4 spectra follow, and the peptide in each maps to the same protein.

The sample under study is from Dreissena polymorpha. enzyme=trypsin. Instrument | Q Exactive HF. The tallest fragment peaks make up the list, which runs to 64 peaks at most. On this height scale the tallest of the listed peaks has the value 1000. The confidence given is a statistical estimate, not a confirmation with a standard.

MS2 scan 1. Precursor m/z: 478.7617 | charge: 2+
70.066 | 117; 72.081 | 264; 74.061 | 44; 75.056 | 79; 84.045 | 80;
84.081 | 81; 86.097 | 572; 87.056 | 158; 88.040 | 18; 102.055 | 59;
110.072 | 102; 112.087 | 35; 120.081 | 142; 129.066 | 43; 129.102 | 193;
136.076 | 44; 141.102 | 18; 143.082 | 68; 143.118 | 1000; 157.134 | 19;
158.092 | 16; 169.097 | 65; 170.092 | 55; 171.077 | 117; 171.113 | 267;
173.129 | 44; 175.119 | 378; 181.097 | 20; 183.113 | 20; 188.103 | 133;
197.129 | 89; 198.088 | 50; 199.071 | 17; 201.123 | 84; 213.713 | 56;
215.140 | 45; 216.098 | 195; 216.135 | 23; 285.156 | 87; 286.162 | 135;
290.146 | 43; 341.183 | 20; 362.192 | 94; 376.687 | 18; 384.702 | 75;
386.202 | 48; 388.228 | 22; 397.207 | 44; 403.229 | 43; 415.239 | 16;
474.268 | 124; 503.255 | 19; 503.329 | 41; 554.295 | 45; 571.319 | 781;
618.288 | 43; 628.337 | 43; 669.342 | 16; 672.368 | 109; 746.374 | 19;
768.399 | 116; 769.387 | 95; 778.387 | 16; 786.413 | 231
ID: GINTPALDR
Confidence: very strong
Labelled peaks:
70.07  immonium P
74.06  immonium T
86.10  immonium L/I
87.06  immonium N
88.04  immonium D
112.09  immonium R-NH3
141.10  PA-CO internal
143.12  a2+
158.09  y1-NH3+
169.10  PA internal
171.11  b2+
175.12  y1+
188.10  NT-CO internal
198.09  NT-H2O internal
216.10  NT internal
285.16  b3+
286.16  y5++
290.15  y2+
384.70  y7-H2O++
386.20  b4+
397.21  PALD internal
403.23  y3+
474.27  y4+
554.30  b6+
571.32  y5+
672.37  y6+
768.40  y7-H2O+
769.39  y7-NH3+
786.41  y7+

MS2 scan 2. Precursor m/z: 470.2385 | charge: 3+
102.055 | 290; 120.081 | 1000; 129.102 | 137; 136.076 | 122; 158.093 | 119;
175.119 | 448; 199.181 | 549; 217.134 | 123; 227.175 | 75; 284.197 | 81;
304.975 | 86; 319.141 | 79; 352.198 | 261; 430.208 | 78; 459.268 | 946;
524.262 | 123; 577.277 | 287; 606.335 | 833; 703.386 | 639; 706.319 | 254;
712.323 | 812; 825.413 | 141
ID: KWDFEPFGNIR
Confidence: very strong
Labelled peaks:
102.06  immonium E
120.08  immonium F
158.09  b2++
175.12  y1+
319.14  FGN internal
352.20  y6++
430.21  b3+
459.27  y4+
577.28  b4+
606.34  y5+
703.39  y6+
706.32  b5+

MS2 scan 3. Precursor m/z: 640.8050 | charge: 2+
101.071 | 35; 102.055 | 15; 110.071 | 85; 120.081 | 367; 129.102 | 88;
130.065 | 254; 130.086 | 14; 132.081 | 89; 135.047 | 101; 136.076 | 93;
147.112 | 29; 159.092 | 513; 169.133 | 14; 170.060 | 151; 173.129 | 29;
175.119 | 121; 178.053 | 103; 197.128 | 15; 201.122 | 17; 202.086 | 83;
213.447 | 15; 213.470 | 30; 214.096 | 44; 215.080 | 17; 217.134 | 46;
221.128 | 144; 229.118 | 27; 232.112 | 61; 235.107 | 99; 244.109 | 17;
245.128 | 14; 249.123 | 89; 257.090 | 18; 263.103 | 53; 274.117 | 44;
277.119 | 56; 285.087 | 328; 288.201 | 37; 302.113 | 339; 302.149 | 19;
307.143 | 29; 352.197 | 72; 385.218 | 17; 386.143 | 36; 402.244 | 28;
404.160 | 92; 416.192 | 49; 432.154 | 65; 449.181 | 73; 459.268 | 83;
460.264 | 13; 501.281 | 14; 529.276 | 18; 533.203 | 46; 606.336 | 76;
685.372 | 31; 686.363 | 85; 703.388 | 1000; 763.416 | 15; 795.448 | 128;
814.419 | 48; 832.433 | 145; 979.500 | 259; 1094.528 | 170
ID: WDFEPFGNIR
Confidence: very strong
Labelled peaks:
102.06  immonium E
120.08  immonium F
159.09  immonium W
175.12  y1+
217.13  PF-CO internal
235.11  DF-CO internal
245.13  PF internal
249.12  FE-CO internal
263.10  DF internal
274.12  a2+
277.12  FE internal
288.20  y2+
302.11  b2+
302.15  PFG internal
352.20  y6++
385.22  y3-NH3+
402.24  y3+
416.19  PFGN internal
449.18  b3+
459.27  y4+
529.28  PFGNI internal
606.34  y5+
686.36  y6-NH3+
703.39  y6+
814.42  y7-H2O+
832.43  y7+
979.50  y8+
1094.53  y9+

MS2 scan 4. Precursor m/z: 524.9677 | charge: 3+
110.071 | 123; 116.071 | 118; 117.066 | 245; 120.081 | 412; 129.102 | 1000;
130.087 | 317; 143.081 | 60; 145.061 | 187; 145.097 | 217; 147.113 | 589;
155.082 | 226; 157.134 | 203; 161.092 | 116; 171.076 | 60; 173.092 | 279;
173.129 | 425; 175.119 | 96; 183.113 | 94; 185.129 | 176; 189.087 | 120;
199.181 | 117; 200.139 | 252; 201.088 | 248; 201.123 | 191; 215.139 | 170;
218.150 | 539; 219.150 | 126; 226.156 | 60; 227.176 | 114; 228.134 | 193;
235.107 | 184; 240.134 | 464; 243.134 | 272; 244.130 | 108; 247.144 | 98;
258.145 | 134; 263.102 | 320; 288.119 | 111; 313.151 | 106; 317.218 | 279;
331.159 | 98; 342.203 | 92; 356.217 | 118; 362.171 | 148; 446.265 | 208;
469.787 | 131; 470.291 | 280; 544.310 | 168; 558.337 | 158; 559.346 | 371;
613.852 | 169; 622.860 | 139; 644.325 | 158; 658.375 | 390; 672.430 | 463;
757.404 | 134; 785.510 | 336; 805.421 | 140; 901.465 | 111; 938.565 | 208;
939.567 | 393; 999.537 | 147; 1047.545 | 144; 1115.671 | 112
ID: GSLAESDKIILEVAK
Confidence: very strong
Labelled peaks:
117.07  a2+
129.10  y1-H2O+
130.09  y1-NH3+
145.06  b2+
147.11  y1+
200.14  y2-H2O+
201.12  y2-NH3+
218.15  y2+
240.13  b3-H2O+
258.15  b3+
288.12  AES internal
313.15  SDK-H2O internal
317.22  y3+
331.16  SDK internal
342.20  LEV internal
356.22  ILE internal
446.27  y4+
558.34  y10++
559.35  y5+
613.85  y11-H2O++
622.86  y11++
658.38  y12++
672.43  y6+
785.51  y7+
901.47  b9+
1115.67  y10+

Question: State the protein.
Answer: H(+)-transporting two-sector ATPase (DPMN_076051, A0A9D3YIE1).

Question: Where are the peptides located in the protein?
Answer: GINTPALDR (126-134), KWDFEPFGNIR (137-147), WDFEPFGNIR (138-147), GSLAESDKIILEVAK (504-518).

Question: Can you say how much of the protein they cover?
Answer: Sequence coverage is 6% (35 of 622 residues).